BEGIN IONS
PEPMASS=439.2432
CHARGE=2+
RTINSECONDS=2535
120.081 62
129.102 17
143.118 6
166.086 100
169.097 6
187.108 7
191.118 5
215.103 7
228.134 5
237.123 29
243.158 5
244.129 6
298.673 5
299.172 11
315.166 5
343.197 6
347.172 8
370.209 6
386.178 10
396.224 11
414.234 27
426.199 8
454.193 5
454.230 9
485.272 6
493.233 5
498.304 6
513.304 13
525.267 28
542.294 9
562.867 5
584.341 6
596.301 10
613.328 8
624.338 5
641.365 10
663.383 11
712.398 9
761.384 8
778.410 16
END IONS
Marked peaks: 120.081: imm(F), 166.086: y1+, 187.108: a2+, 215.103: b2+, 228.134: internal VQ, 237.123: y2+, 244.129: internal DK, 299.172: internal AVQ, 315.166: internal DKA, 343.197: b3+, 347.172: y3-H2O+, 370.209: internal AVQA, 396.224: b4-H2O+, 414.234: b4+, 513.304: b5+, 624.338: b6-NH3+, 641.365: b6+, 663.383: y6+, 712.398: b7+, 761.384: y7-NH3+, 778.410: y7+
Sequence: VDKAVQAF
Chance of being right: 99%
Modified residues: none | Backbone bonds with an ion: 7 of 7 | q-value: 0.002 | Source protein: SPATS2-like protein (SPATS2L, Q9NUQ6) | Organism: Homo sapiens | Observed mass: 876.472 Da | Order not shown by the fragments: none

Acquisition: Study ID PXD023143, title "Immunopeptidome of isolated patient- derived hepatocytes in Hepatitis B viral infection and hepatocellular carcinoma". Origin (species): Homo sapiens. Protease: none. For these measurements the instrument was Orbitrap Fusion Lumos and fragmentation was done by HCD.